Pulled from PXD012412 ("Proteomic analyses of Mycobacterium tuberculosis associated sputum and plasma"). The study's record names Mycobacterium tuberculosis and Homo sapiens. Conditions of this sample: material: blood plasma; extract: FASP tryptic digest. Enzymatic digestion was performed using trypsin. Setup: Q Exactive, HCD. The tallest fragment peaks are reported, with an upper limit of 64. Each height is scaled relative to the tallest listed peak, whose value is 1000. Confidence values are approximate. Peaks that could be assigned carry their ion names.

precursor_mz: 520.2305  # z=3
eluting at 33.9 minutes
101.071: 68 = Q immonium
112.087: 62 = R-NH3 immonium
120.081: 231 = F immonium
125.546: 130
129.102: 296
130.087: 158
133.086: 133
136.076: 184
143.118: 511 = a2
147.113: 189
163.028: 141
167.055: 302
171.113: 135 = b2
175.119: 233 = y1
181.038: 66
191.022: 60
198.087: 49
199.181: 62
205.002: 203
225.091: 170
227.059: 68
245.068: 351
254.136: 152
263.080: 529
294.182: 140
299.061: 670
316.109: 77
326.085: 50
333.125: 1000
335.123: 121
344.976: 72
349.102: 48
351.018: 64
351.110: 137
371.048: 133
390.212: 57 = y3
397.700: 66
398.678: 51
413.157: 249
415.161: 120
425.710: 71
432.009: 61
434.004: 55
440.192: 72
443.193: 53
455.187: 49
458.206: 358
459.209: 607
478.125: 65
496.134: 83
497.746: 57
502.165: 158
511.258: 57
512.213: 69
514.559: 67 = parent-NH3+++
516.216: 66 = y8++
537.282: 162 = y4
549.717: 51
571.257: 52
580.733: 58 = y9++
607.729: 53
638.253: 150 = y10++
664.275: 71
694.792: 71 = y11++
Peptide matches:
1. GLIDEVNQDFTNR and a calcium ion in place of two protons (+37.947 Da), position not fixed by the fragments - favoured
Neutral mass: 1557.670 Da